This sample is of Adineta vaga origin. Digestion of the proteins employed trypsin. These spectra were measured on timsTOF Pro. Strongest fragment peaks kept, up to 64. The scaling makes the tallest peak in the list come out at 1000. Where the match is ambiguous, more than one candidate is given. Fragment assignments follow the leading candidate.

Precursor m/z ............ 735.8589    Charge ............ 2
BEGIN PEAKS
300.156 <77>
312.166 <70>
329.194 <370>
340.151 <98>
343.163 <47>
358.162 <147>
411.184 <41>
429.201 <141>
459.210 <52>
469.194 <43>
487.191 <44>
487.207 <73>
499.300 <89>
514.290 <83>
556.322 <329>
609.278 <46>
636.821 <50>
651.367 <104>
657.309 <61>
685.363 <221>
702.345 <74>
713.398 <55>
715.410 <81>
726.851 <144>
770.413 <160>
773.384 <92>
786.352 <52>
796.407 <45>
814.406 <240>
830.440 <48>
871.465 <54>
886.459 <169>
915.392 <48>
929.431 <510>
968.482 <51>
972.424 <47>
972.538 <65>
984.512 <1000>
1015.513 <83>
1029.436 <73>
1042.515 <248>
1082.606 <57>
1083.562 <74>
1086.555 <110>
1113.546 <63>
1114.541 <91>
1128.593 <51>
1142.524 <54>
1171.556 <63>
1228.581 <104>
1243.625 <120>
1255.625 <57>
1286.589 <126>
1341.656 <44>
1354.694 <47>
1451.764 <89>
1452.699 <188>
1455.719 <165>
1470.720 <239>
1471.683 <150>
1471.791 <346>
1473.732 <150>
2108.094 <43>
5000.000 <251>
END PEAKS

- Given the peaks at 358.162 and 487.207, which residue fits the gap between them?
  The residue matching the gap of 129.045 is glutamate (E), residue mass 129.043.

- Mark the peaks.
  - y6, 715.410
- y7 +D, 830.440
- y9 +PG, 984.512
- y10 +E, 1113.546
- y11 +D, 1228.581
- y12 +L, 1341.656
- b3 +ELD, 358.162
- b4 +E, 487.207
- b3-H2O, 340.151
- b4-H2O, 469.194
- a4, 459.210
- prec-H2O^2+, 726.851

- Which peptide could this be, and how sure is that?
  {"ELDEPGDENALLR": 0.99}

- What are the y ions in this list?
  y6, y7, y9, y10, y11 and y12.

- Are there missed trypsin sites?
  Missed cleavages: none.

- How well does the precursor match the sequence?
  Calculated m/z: 735.8572; error: +2.3 ppm.

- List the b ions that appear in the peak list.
  b3 and b4.